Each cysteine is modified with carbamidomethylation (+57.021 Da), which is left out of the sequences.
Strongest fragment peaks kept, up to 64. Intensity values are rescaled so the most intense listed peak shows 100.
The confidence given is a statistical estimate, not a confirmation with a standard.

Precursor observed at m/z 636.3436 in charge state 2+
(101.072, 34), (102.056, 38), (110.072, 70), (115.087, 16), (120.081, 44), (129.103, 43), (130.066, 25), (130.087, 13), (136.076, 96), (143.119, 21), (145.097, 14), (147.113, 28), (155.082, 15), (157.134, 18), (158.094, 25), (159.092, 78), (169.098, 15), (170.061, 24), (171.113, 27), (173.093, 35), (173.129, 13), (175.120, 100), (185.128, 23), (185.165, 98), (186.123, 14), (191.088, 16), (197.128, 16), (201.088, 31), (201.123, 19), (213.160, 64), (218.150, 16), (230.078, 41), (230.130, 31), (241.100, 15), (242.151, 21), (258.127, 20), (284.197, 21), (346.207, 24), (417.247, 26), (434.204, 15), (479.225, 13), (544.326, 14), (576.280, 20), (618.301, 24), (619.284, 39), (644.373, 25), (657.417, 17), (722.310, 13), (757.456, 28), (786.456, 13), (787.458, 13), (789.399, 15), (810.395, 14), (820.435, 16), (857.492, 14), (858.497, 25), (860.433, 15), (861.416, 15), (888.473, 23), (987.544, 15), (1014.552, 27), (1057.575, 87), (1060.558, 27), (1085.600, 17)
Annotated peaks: 147.113 is y1 +K, 218.150 is y2 +A, 346.207 is y4 +GA, 417.247 is y5 +A, 644.373 is y7 +NL, 757.456 is y8 +L, 1014.552 is y10 +EQ, 1085.600 is y11 +A, 258.127 is b2 +WA, 129.103 is y1-H2O, 130.087 is y1-NH3, 201.123 is y2-NH3, 230.130 is a2, 101.072 is immonium Q, 102.056 is immonium E, 159.092 is immonium W
Peptide matches: {"WAEQLNLAGAAK": "99%"}
Mods: none; Theoretical neutral mass: 1270.6670 Da; Mass error: +4.4 ppm; Matched intensity: 26%; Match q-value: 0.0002; Protein match: Secreted protein (SRIMR7_19635, A0ABY3Z7E8); Residues: 475-486; Observed mass: 1270.673 Da

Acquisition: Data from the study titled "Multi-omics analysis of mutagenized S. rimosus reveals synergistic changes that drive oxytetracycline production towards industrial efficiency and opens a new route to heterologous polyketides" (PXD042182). Taxonomy: Streptomyces rimosus subsp. rimosus. Recorded for this sample: material: cells. Cleavage enzyme: trypsin. Instrument: Q Exactive HF. The software merged each recognised isotope cluster into one peak at charge 1.